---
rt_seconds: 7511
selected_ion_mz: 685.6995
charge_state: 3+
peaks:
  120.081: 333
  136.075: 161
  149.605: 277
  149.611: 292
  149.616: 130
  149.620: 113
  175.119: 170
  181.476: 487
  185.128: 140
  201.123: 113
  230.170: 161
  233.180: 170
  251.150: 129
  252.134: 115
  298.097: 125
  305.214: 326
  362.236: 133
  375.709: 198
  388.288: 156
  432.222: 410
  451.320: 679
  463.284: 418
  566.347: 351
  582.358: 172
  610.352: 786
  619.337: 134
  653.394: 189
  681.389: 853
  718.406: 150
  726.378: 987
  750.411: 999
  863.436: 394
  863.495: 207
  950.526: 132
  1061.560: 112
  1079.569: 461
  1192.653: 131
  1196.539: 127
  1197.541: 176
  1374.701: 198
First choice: [TMTpro]-GTFAS[Dehydrated]LSELHC[Carbamidomethyl]DK[TMTpro] [good, 85%] or anything else [speculative, 15%]
Calculated mass: 2054.0752 Da
Explained intensity: 73%
Neutral mass: 2054.077 Da
Order not shown by the fragments: none
Marked peaks: {"451.320": "y1 +K[TMTpro]", "566.347": "y2 +D", "726.378": "y3 +C[Carbamidomethyl]", "863.436": "y4 +H", "432.222": "y4++", "1374.701": "y9", "362.236": "b1 +[TMTpro]-G", "463.284": "b2 +T", "610.352": "b3 +F", "681.389": "b4 +A", "750.411": "b5 +S[Dehydrated]", "863.495": "b6 +L", "950.526": "b7 +S", "1079.569": "b8 +E", "1192.653": "b9 +L", "1061.560": "b8-H2O", "582.358": "a3", "653.394": "a4", "201.123": "internal LS", "251.150": "internal LH", "298.097": "internal HC[Carbamidomethyl]", "120.081": "imm F", "305.214": "tag ion"}

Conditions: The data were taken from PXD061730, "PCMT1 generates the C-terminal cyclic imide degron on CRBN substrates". Species listed for the study: Homo sapiens and Mus musculus. The sample was digested using trypsin. Acquisition: HCD on Orbitrap Eclipse.